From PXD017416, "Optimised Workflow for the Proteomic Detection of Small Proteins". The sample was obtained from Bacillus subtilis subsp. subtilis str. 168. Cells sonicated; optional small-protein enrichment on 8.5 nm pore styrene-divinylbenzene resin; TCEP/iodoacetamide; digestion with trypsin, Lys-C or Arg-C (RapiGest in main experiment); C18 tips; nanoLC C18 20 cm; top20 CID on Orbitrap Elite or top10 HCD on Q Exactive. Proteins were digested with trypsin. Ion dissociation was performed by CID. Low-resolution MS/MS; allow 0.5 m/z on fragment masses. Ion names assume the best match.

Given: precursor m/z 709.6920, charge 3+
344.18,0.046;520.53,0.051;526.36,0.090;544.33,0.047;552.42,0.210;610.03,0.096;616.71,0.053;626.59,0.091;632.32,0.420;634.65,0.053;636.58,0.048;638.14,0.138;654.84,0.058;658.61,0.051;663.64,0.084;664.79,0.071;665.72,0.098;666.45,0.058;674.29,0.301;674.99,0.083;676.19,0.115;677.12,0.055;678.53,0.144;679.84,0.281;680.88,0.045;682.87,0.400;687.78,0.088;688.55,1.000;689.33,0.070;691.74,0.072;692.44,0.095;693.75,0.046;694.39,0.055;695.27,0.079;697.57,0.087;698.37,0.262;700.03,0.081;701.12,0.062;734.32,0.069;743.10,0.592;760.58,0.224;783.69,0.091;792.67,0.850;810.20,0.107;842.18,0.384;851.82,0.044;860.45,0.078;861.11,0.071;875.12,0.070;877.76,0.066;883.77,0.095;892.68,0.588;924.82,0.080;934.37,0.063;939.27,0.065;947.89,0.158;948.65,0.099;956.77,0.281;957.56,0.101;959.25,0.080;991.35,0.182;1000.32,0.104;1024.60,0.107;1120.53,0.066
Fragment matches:
y10++	552.42
y11++ +D	610.03
y12++ +E	674.29
y13++ +H	743.10
y14++ +V	792.67
y15++ +V	842.18
y16++ +T	892.68
y17++ +Q	956.77
y17+++	638.14
y18+++ +N	676.19
b3 +TNQ	344.18
b5 +TV	544.33
b9	1024.60
b13++	697.57
b18++	991.35
b5-H2O	526.36
b10-H2O	1120.53
b13-H2O++	688.55
ID: TNQTVVHEDNAAIRGM[Oxidation]INK
Estimated probability: 99%
Modified residues: oxidation on M16; Molecular formula: C87H147N29O31S; Calculated mass: 2126.0539 Da; Bonds covered: 11 of 18; Organism: Bacillus subtilis; Measured neutral mass: 2126.054 Da; Order not fixed by the main ion series: N10-I13, R14-N18